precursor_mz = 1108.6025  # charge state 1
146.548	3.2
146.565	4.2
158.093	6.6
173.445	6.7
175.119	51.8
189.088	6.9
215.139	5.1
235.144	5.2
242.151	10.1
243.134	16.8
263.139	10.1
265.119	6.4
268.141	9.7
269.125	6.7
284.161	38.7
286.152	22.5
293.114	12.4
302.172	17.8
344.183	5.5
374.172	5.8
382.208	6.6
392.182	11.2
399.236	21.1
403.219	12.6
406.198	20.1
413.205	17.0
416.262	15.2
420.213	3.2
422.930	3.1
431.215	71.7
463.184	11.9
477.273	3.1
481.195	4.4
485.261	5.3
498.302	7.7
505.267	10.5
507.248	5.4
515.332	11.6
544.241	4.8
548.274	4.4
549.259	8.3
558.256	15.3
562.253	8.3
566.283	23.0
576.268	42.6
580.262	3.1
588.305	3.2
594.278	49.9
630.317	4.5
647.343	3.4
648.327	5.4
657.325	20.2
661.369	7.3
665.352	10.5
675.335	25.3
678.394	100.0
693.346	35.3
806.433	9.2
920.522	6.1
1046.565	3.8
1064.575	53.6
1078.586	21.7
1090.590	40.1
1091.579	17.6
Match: STIEYVIQR (99%)
Modified residues: none
Formula: C49H81N13O16
Calculated mass: 1107.5924 Da
Precursor error: +2.5 ppm
Matched intensity: 69%
Cleavages seen: 7 of 8
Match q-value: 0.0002
Species: Homo sapiens
Neutral mass: 1107.595 Da
Residues the ladder does not order: S1-T2
Labelled peaks:
146.548	3.2 ?
146.565	4.2 ?
158.093	6.6 ?
173.445	6.7 ?
175.119	51.8 y1
189.088	6.9 b2
215.139	5.1 internal-TI
235.144	5.2 internal-YV-CO
242.151	10.1 internal-IQ
243.134	16.8 internal-IE
263.139	10.1 internal-YV
265.119	6.4 internal-EY-CO
268.141	9.7 ?
269.125	6.7 ?
284.161	38.7 ?
286.152	22.5 ?
293.114	12.4 internal-EY
302.172	17.8 b3
344.183	5.5 internal-TIE
374.172	5.8 internal-EYV-H2O
382.208	6.6 ?
392.182	11.2 internal-EYV
399.236	21.1 ?
403.219	12.6 a4
406.198	20.1 internal-IEY
413.205	17.0 b4-H2O
416.262	15.2 y3
420.213	3.2 ?
422.930	3.1 ?
431.215	71.7 b4
463.184	11.9 ?
477.273	3.1 ?
481.195	4.4 ?
485.261	5.3 ?
498.302	7.7 y4-NH3
505.267	10.5 internal-IEYV
507.248	5.4 internal-TIEY
515.332	11.6 y4
544.241	4.8 ?
548.274	4.4 ?
549.259	8.3 ?
558.256	15.3 ?
562.253	8.3 ?
566.283	23.0 a5
576.268	42.6 b5-H2O
580.262	3.1 ?
588.305	3.2 ?
594.278	49.9 b5
630.317	4.5 ?
647.343	3.4 ?
648.327	5.4 ?
657.325	20.2 ?
661.369	7.3 y5-NH3
665.352	10.5 a6
675.335	25.3 b6-H2O
678.394	100.0 y5
693.346	35.3 b6
806.433	9.2 b7
920.522	6.1 y7
1046.565	3.8 ?
1064.575	53.6 ?
1078.586	21.7 ?
1090.590	40.1 parent-H2O
1091.579	17.6 parent-NH3

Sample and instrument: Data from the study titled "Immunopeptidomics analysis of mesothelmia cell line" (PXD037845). The material is from Homo sapiens. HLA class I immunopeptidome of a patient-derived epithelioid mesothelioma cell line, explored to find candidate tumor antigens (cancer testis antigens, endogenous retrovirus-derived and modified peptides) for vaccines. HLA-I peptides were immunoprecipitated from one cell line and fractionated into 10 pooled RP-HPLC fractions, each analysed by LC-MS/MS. Digestion enzyme: none used. Mass spectrometer used: Orbitrap Fusion.